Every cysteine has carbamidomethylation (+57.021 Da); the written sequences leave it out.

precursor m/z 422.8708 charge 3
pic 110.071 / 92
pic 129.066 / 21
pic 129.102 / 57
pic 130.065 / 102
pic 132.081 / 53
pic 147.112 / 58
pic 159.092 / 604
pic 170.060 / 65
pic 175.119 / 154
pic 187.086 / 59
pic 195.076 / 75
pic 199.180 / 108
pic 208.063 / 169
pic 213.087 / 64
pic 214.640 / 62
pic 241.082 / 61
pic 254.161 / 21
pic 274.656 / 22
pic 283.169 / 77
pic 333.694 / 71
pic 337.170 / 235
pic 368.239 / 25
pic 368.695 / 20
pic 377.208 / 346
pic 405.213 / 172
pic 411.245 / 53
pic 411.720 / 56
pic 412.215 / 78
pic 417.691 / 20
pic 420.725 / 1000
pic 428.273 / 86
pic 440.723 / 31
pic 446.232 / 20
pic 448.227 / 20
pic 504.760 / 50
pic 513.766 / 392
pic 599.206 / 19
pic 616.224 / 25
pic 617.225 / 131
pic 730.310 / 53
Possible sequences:
#1 [Gln->pyro-Glu]-QEWSSTHPRR (confidence 0.99)
Elemental formula: C54H79N19O17
Theoretical neutral mass: 1265.5901 Da
Precursor mass error: +0.3 ppm
Bond coverage: 7 of 9
From protein: Cornulin (CRNN, Q9UBG3)
Location: 415-424
Protein's organism: Homo sapiens
Measured neutral mass: 1265.591 Da
Stretches of unproven order: Q1-E2, P8-R9
Peak labels: 175.119 is y1+ | 428.273 is y3+ | 214.640 is y3++ | 283.169 is y4++ | 333.694 is y5++ | 377.208 is y6++ | 420.725 is y7++ | 513.766 is y8++ | 241.082 is b2+ | 411.245 is y3-NH3+ | 274.656 is y4-NH3++ | 368.695 is y6-NH3++ | 411.720 is y7-H2O++ | 412.215 is y7-NH3++ | 504.760 is y8-H2O++ | 213.087 is a2+ | 254.161 is int PR | 110.071 is imm. H | 159.092 is imm. W

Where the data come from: The sample material stems from Homo sapiens. Protease for the digest: trypsin. Acquired with HCD fragmentation.